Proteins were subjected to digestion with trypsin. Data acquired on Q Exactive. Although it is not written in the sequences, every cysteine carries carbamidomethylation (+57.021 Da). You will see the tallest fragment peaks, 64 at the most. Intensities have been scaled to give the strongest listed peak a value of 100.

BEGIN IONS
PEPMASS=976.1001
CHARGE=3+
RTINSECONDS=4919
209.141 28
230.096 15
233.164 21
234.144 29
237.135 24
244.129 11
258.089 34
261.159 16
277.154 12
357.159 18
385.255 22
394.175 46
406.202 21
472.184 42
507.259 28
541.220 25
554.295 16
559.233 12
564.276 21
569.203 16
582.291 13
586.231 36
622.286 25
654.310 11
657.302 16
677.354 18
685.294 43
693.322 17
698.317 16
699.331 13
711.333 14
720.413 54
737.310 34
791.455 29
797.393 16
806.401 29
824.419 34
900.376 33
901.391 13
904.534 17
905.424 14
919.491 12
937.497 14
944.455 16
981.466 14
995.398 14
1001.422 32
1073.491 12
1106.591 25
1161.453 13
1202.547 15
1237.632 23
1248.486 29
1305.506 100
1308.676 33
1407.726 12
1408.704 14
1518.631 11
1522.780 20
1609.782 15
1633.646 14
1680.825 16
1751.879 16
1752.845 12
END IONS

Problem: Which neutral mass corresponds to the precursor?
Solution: It comes to 2925.278 Da, via (m/z − 1.00728) × 3.

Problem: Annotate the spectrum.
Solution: 234.144 y2, 394.175 y3, 507.259 y4, 622.286 y5, 737.310 y6, 900.376 y7, 1001.422 y8, 1161.453 y9, 1248.486 y10, 1305.506 y11, 1518.631 y13, 1633.646 y14, 995.398 y17(2+), 261.159 b2, 582.291 b5, 824.419 b7, 937.497 b8, 564.276 b5-H2O, 806.401 b7-H2O, 919.491 b8-H2O, 233.164 a2, 554.295 a5, 230.096 int(PC-CO), 244.129 int(VGS), 258.089 int(PC), 277.154 int(YI), 357.159 int(PCV), 472.184 int(PCVD), 586.231 int(PCVDN), 685.294 int(PCVDNV)

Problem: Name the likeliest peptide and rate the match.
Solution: IFGTYIEIPCVDNVGSCTYDDLCSK (98%)

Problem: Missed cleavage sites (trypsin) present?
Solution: Zero.

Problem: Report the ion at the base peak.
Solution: The m/z 1305.506 peak is y11, meaning the last 11 residues (GSCTYDDLCSK), charge 1+.

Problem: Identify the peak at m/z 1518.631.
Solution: m/z 1518.631: y13, the last 13 residues (NVGSCTYDDLCSK), charge 1+.

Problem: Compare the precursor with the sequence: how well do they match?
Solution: The calculated m/z comes out at 976.1030, for an error of -2.9 ppm.